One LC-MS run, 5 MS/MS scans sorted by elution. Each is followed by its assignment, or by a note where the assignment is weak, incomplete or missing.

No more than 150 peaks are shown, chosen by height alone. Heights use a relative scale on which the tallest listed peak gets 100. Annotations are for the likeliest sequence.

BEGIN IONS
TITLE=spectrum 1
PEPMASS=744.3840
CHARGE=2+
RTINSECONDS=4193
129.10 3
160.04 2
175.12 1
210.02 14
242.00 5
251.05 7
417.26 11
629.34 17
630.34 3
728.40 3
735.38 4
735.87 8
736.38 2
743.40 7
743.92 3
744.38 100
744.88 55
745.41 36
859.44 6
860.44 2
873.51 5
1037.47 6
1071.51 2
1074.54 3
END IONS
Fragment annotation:
m/z 175.12: y1
m/z 417.26: y4
m/z 629.34: b6
m/z 630.34: b6+i
m/z 728.40: y7
m/z 735.38: p-18(2+)
m/z 735.87: p-17(2+)
m/z 736.38: p-17(2+)+i
m/z 744.38: p(2+)
m/z 744.88: p(2+)+i
m/z 859.44: b8
m/z 860.44: b8+i
m/z 1071.51: b10
m/z 1074.54: y10
Call: KGDLTNMVPDGKGR
Confidence in the match: 90%

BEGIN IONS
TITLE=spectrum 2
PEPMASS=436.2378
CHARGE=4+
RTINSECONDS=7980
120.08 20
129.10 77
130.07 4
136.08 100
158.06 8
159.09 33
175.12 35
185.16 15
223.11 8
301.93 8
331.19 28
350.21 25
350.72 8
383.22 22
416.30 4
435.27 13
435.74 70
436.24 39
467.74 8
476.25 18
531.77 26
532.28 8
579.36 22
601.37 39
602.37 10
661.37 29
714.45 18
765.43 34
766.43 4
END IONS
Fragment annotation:
m/z 136.08: immonium Y
m/z 159.09: immonium W
m/z 175.12: y1
m/z 383.22: y6(2+)
m/z 416.30: y3
m/z 467.74: y7-17(2+)
m/z 476.25: y7(2+)
m/z 531.77: y8-18(2+)
m/z 579.36: y4
m/z 765.43: y6
m/z 766.43: y6+i
Call: AKIVSYEWGEYIKR
Confidence in the match: 80%
Runners-up: AKIVSYEWGEYLKR (10%)

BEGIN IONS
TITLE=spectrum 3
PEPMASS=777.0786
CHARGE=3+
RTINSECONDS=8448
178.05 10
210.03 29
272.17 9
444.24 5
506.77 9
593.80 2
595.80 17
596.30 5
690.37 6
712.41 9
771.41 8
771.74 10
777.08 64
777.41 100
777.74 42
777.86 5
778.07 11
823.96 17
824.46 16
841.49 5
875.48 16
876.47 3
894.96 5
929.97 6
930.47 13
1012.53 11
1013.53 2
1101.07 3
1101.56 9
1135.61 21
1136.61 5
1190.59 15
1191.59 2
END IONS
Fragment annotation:
m/z 272.17: y2
m/z 506.77: y8(2+)
m/z 593.80: b12-18(2+)
m/z 712.41: y6
m/z 771.41: p-17(3+)
m/z 771.74: p-17(3+)+i
m/z 777.08: p(3+)
m/z 777.41: p(3+)+i
m/z 777.74: p(3+)+2i
m/z 778.07: p(3+)+3i
m/z 875.48: y7
m/z 876.47: y7+i
m/z 929.97: y16(2+)
m/z 930.47: b17(2+)
m/z 1012.53: y8
m/z 1013.53: y8+i
m/z 1101.07: y20(2+)
Call: KGATLAFSHGFSIHYNQVVPR
Confidence in the match: 90%

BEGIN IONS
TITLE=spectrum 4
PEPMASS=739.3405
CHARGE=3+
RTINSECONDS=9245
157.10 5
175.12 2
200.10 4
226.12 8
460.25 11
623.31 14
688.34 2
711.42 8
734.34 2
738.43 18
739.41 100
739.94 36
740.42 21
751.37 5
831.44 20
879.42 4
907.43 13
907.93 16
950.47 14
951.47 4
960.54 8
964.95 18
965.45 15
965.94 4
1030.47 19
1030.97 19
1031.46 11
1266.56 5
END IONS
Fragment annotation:
m/z 157.10: b2
m/z 200.10: int AQ
m/z 460.25: y5
m/z 623.31: y6
m/z 734.34: y7-17
m/z 751.37: y7
m/z 879.42: y8
m/z 907.43: y16(2+)
m/z 907.93: y16(2+)+i
m/z 950.47: y9
m/z 951.47: y9+i
m/z 964.95: y17(2+)
m/z 965.45: y17(2+)+i
m/z 965.94: y17(2+)+2i
m/z 1030.47: y18(2+)
m/z 1030.97: y18(2+)+i
m/z 1266.56: b11
Call: GVMDGSYRDWVAQQYGANKA
Confidence in the match: 90%

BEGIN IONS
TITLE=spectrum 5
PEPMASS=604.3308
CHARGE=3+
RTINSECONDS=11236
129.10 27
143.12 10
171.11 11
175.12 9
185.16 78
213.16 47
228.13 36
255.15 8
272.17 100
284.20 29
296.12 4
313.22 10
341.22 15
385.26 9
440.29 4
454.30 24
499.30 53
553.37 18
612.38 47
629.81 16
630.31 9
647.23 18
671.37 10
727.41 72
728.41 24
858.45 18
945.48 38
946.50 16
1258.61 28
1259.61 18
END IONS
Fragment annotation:
m/z 143.12: int VA-28
m/z 171.11: int VA
m/z 175.12: y1
m/z 185.16: a2
m/z 213.16: b2
m/z 228.13: int LN
m/z 255.15: y2-17
m/z 272.17: y2
m/z 284.20: b3
m/z 341.22: int LNI
m/z 385.26: y3
m/z 440.29: b5
m/z 499.30: y4
m/z 553.37: b6
m/z 612.38: y5
m/z 629.81: y11(2+)
m/z 630.31: y11(2+)+i
m/z 647.23: int PSESMD
m/z 727.41: y6
m/z 728.41: y6+i
m/z 858.45: y7
m/z 945.48: y8
m/z 1258.61: y11
m/z 1259.61: y11+i
Call: LVAVGLPSESMDLNIPR
Confidence in the match: 99%

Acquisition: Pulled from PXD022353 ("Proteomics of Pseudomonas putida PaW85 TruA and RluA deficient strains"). The biological source of the sample is Pseudomonas putida KT2440. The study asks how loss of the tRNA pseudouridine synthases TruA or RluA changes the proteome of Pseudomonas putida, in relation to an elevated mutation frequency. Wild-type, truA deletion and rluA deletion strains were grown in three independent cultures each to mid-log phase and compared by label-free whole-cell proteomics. Recorded for this sample: strain: PaW85 (KT2440 isogenic); material: whole cells; genotype: truA deletion; medium: M9 glucose + casamino acids; time: mid-log phase. Enzyme: trypsin. Instrument for these spectra: LTQ Orbitrap XL.